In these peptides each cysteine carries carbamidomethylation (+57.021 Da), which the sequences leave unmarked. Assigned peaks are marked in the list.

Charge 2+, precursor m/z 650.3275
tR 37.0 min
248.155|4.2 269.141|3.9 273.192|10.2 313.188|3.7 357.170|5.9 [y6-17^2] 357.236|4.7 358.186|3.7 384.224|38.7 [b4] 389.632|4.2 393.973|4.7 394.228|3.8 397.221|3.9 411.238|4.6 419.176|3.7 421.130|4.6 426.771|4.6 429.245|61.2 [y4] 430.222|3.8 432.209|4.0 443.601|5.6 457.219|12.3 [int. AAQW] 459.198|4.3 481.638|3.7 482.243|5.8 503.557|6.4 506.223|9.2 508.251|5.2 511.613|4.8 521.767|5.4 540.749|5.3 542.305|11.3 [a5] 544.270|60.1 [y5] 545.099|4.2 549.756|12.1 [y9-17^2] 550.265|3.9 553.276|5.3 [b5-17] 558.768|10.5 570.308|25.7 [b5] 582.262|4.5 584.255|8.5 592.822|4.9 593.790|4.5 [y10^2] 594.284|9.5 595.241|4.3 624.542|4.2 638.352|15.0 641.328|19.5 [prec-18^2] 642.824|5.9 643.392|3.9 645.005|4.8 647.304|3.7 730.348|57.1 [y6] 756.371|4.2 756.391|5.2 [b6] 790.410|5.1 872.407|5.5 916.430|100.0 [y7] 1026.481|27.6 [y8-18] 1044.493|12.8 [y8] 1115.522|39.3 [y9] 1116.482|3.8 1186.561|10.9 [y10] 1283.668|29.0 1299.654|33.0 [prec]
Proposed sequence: IAAQWWDPQGK
Reliability: high, 99%
Close rivals: none close
Mods: none
Molecular formula: C61H86N16O16
Precursor mass error: -0.2 ppm
Matched intensity: 67%
From protein: Ubiquinone biosynthesis O-methyltransferase (ubiG, Q2YLN5)

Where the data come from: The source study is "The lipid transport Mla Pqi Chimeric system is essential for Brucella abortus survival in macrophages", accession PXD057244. The specimen is from Brucella abortus. The study characterises Mpc, a lipid transport complex with homology to the Mla and Pqi systems, in Brucella abortus, looking at its roles in envelope stress tolerance, macrophage survival and outer membrane vesicle lipid composition. This proteomics dataset is a Strep-tag pull-down of MpcA from a strain carrying chromosomal MpcA-StrepTag, used to identify its interaction partners. Sample conditions: material: cell lysate; extract: Strep-tag affinity pull-down of MpcA (MagStrep XT beads). For digestion, trypsin was used. The measurements were made on timsTOF Pro.